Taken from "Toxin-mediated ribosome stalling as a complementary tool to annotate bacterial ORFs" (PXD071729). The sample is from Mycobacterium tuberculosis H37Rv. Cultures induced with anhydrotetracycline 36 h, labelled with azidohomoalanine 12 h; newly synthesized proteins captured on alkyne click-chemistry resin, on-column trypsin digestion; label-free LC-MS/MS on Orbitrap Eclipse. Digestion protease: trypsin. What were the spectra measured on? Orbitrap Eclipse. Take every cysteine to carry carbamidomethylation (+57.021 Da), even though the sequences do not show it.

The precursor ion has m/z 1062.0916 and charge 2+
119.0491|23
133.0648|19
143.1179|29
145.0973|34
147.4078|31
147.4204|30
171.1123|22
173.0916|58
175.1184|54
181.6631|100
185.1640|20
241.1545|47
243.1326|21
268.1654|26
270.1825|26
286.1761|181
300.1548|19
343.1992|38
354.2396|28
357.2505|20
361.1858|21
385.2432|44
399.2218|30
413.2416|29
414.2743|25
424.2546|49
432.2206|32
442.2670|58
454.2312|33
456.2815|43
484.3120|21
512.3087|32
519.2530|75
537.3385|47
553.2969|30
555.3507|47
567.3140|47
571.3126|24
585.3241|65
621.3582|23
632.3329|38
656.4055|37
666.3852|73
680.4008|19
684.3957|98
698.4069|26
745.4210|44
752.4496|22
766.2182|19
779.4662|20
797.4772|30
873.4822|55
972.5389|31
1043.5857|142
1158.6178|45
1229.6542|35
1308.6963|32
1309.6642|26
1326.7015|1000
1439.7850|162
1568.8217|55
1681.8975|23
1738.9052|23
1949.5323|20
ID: TALVGLELPADAVQLLSAADR
How sure: confident, 99%
Modifications: none
Calculated monoisotopic mass: 2122.1634 Da
Mass error: +2.5 ppm
Species: Mycobacterium tuberculosis
Residues whose order the peaks leave open: T1-A2, A19-D20
Interpreted peaks:
GL-CO internal: 143.1179
a2: 145.0973
GL internal: 171.1123
b2: 173.0916
y1: 175.1184
LE internal: 243.1326
b3-H2O: 268.1654
LVG internal: 270.1825
b3: 286.1761
GLE internal: 300.1548
LSAA internal: 343.1992
a4: 357.2505
y3: 361.1858
b4: 385.2432
VGLE internal: 399.2218
GLEL internal: 413.2416
a5: 414.2743
b5-H2O: 424.2546
y4: 432.2206
b5: 442.2670
PADAV internal: 454.2312
y5: 519.2530
b6-H2O: 537.3385
b6: 555.3507
y6: 632.3329
b7-H2O: 666.3852
b7: 684.3957
y7: 745.4210
b8-H2O: 779.4662
b8: 797.4772
y8: 873.4822
y9: 972.5389
y10: 1043.5857
y11: 1158.6178
y12: 1229.6542
y13-H2O: 1308.6963
y13-NH3: 1309.6642
y13: 1326.7015
y14: 1439.7850
y15: 1568.8217
y16: 1681.8975
y17: 1738.9052